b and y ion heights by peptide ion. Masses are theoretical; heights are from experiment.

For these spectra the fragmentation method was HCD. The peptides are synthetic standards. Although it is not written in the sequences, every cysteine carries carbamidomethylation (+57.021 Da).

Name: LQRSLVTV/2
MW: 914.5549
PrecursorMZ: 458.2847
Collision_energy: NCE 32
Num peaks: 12
118.086 60 y1
219.134 78 y2
242.150 13 b2
299.687 6 b5^2+
398.251 5 b3
399.745 7 b7^2+
485.283 16 b4
598.367 74 b5
674.420 8 y6
697.436 100 b6
798.483 24 b7
802.478 9 y7

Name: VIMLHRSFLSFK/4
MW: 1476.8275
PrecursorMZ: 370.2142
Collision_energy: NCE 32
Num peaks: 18
147.113 100 y1
213.160 16 b2
294.181 50 y2
321.186 6 y5^2+
341.191 6 y8^3+
378.885 6 y9^3+
381.213 49 y3
419.242 4 b7^2+
422.566 4 y10^3+
442.753 7 y7^2+
494.297 14 y4
511.283 69 y8^2+
567.825 89 y9^2+
633.345 69 y10^2+
641.366 23 y5
728.398 19 y6
884.499 10 y7
1021.558 9 y8

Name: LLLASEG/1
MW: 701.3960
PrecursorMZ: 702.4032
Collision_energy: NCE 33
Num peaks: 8
205.082 7 y2
227.175 100 b2
292.114 17 y3
340.259 41 b3
363.151 5 y4
411.297 7 b4
476.235 5 y5
498.329 2 b5

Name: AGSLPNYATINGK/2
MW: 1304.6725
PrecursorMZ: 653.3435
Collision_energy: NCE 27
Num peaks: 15
129.066 1 b2
204.134 3 y2
216.098 23 b3
318.177 6 y3
329.182 7 b4
431.261 3 y4
489.256 59 y9^2+
532.309 6 y5
545.798 9 y10^2+
603.346 9 y6
766.409 7 y7
774.378 1 b8
880.452 7 y8
977.505 100 y9
1090.589 1 y10

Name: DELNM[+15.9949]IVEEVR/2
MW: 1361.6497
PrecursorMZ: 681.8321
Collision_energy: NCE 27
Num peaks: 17
175.119 26 y1
245.077 73 b2
274.187 20 y2
358.161 16 b3
403.230 21 y3
446.234 11 y7^2+
472.204 10 b4
503.255 27 y8^2+
532.273 63 y4
559.797 44 y9^2+
619.239 25 b5
631.341 100 y5
732.323 6 b6
744.425 66 y6
891.460 40 y7
1005.503 55 y8
1118.587 19 y9

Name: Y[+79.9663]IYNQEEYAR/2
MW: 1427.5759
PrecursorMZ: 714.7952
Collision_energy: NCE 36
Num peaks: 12
175.119 24 y1
246.156 15 y2
357.121 21 b2
409.219 29 y3
520.184 1 b3
538.262 30 y4
634.227 2 b4
667.305 38 y5
795.363 39 y6
909.406 73 y7
1072.469 100 y8
1185.553 2 y9

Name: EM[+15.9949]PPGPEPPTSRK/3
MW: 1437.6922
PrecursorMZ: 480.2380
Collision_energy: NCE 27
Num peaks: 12
277.085 8 b2
294.677 2 y5^2+
343.203 30 y6^2+
456.251 1 y8^2+
484.762 3 y9^2+
491.294 2 y4
528.212 10 b5
533.288 13 y10^2+
581.814 100 y11^2+
588.346 15 y5
685.399 18 y6
754.308 5 b7

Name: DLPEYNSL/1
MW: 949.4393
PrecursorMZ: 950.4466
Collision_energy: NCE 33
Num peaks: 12
132.102 1 y1
219.134 18 y2
229.118 19 b2
326.171 22 b3
333.177 13 y3
455.214 32 b4
496.240 22 y4
618.277 12 b5
625.283 2 y5
722.336 100 y6
732.320 2 b6
819.352 2 b7

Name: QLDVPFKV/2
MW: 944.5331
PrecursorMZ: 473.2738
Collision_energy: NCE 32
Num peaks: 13
118.086 8 y1
242.150 7 b2
245.655 3 y4^2+
246.181 70 y2
357.177 9 b3
393.250 11 y3
414.734 17 b7^2+
456.245 5 b4
490.302 100 y4
589.371 12 y5
704.398 17 y6
817.482 5 y7
828.461 2 b7

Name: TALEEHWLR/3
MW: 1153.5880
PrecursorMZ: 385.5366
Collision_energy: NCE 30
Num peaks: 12
173.092 31 b2
175.119 100 y1
288.203 28 y2
306.174 36 y4^2+
370.696 13 y5^2+
435.217 21 y6^2+
474.282 61 y3
491.759 36 y7^2+
527.277 20 y8^2+
611.341 52 y4
740.384 51 y5
869.426 50 y6